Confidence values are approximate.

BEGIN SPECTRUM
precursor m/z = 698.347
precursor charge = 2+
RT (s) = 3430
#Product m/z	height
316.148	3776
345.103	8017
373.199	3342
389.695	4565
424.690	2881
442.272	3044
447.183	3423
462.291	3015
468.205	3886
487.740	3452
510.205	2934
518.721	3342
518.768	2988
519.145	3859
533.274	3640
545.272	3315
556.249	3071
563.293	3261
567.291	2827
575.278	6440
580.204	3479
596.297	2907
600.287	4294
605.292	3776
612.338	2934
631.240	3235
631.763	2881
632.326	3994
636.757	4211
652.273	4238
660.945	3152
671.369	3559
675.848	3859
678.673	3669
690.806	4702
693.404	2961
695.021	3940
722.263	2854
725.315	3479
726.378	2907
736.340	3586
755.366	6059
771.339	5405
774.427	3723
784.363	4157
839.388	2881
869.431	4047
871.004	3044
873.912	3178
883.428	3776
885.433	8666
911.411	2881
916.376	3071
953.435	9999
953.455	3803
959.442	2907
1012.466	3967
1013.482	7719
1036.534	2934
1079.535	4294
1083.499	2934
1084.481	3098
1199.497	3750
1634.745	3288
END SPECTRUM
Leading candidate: AQLAEVVESM(+15.99)FR
Assignment confidence: probable
Chemical formula: C60H98N16O20S
Calculated mass: 1394.6864 Da
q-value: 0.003
Observed mass: 1394.679 Da
Order not shown by the fragments: A1-L3, V7-E8, S9-R12
Interpreted peaks: 556.249 (y4), 612.338 (b6), 784.363 (y6), 883.428 (y7), 1012.466 (y8), 1083.499 (y9)

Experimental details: The material is from Homo sapiens. Experimental condition: material: esophagogastric junction tissue. Enzyme used for proteolysis: trypsin. Spectrometer: autoflex.